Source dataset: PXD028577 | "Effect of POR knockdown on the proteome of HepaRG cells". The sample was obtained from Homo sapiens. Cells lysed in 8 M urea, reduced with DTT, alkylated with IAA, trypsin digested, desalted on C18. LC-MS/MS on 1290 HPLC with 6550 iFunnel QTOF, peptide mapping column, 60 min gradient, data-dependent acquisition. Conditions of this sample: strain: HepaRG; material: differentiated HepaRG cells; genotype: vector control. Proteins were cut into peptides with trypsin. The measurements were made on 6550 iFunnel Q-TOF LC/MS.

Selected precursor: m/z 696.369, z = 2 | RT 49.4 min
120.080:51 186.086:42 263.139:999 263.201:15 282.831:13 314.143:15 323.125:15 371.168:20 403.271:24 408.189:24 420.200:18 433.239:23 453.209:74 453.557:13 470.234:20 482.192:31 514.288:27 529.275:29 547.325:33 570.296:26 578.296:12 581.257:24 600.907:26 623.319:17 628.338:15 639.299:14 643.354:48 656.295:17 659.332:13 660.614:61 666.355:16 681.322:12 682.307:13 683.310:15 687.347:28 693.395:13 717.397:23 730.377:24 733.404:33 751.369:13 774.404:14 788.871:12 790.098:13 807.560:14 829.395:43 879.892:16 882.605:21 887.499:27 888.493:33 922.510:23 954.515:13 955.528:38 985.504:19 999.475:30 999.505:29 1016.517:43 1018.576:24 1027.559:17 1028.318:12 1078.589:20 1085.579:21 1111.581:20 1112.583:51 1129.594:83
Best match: GANAGVQTFLGIPF
Match probability: 0.99
Formula: C65H98N16O18
Monoisotopic mass: 1390.7245 Da
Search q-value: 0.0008
Cleavage: one end was not made by the enzyme
Residues whose order the peaks leave open: G1-A4, Q7-T8, F9-L10, P13-F14
Ion assignments: imm F 120.080 | int AN 186.086 | y2+ 263.139 | b4+ 314.143 | b5+ 371.168 | y4+ 433.239 | b6-NH3+ 453.209 | b6+ 470.234 | b7-NH3+ 581.257 | b8-H2O+ 681.322 | b8-NH3+ 682.307 | y6+ 693.395 | b9-NH3+ 829.395 | y8+ 922.510 | b11-NH3+ 999.475 | b11+ 1016.517 | y10+ 1078.589 | b12-H2O+ 1111.581 | b12-NH3+ 1112.583 | b12+ 1129.594